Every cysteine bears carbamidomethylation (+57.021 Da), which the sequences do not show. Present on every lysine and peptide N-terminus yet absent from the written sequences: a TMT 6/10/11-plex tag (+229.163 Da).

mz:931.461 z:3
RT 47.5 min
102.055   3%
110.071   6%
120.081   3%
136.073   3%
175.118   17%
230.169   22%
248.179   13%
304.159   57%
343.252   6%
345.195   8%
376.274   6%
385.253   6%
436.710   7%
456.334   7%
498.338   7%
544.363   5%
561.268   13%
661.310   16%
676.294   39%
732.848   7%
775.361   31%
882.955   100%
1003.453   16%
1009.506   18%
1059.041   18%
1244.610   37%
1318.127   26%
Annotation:
m/z 102.055: Imm-E
m/z 175.118: y1
m/z 230.169: intact tag
m/z 304.159: y2
m/z 345.195: b1
m/z 561.268: b3
m/z 661.310: y5
m/z 676.294: b4
m/z 732.848: y10²⁺
m/z 775.361: b5
m/z 1003.453: b7
m/z 1009.506: y15²⁺
m/z 1059.041: y16²⁺
Best hit: DTDDVPMILVGNKCDLEDER (probable, 90%)
Elemental formula: C111[13C]8H196N28[15N]2O42S2 | Theoretical neutral mass: 2791.3774 Da | Measured neutral mass: 2791.361 Da

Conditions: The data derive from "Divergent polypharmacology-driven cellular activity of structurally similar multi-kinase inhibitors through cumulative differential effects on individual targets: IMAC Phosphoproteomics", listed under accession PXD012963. The sample analysed here came from Homo sapiens. The study compares two structurally related multi-kinase inhibitors, foretinib and cabozantinib, in lung cancer cells to explain their different anticancer activity. This dataset holds IMAC phosphoproteomics of H1155 cells treated with either drug or DMSO in duplicate, with all six samples combined in one TMT 6-plex pool and split into fractions. Sample details: strain: NCI-H1155; material: cells; health: lung cancer cell line; dose: 1 µM; time: 3 h; extract: IMAC phosphopeptide enrichment; tmt channels: DMSO vehicle, foretinib, cabozantinib (duplicates each). Cleaved with trypsin. Data acquired on Q Exactive.